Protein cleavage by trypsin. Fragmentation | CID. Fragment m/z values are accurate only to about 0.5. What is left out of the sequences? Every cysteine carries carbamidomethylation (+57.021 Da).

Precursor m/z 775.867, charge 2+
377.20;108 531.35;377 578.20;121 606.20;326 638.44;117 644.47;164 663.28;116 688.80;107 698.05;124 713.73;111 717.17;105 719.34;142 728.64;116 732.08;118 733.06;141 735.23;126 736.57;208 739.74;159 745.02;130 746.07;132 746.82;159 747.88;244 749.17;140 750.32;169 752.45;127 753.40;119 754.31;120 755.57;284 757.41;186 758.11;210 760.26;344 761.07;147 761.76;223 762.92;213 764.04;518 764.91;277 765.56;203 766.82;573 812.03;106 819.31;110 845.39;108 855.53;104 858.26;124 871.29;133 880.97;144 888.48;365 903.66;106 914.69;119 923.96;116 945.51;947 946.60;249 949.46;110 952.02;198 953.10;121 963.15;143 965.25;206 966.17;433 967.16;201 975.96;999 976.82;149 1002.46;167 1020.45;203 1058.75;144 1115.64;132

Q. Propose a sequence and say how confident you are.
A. CDCGLGPFLGWLR
Confidence in the match: confident

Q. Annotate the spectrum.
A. [(531.35, "y4"), (578.20, "a5"), (606.20, "b5"), (638.44, "y11++"), (644.47, "y5"), (663.28, "b6"), (760.26, "b7"), (761.07, "b7 13C"), (766.82, "p-H2O++"), (888.48, "y7"), (945.51, "y8"), (946.60, "y8 13C"), (1002.46, "b9-H2O"), (1020.45, "b9"), (1058.75, "y9"), (1115.64, "y10")]

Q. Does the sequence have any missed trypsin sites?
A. Missed cleavages: none.

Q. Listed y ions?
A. y4, y5, y7, y8, y9, y10 and y11.

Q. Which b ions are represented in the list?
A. b5, b6, b7 and b9.